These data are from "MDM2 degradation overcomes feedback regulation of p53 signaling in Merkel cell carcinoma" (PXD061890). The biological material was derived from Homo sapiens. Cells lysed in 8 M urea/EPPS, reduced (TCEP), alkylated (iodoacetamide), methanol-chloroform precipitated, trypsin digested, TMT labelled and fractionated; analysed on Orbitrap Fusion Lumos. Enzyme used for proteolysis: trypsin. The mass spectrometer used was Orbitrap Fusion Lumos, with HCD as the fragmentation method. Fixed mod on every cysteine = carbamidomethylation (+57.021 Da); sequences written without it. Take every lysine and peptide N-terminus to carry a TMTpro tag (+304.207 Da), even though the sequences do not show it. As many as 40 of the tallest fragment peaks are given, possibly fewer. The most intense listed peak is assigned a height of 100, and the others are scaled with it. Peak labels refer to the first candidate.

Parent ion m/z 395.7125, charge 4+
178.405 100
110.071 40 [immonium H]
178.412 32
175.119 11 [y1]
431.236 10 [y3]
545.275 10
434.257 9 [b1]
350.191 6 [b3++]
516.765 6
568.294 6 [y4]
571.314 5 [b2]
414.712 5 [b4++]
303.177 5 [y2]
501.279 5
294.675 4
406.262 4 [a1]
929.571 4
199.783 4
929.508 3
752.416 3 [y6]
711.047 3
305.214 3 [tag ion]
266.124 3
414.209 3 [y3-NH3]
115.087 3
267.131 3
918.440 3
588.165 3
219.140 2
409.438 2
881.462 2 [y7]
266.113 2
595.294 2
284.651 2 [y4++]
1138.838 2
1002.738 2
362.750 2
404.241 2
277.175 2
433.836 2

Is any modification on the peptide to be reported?
Negative.

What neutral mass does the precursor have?
A neutral mass of 1578.821 Da follows from (m/z − 1.00728) × 4.

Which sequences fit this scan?
EHQEALHQQR (confidence 99%)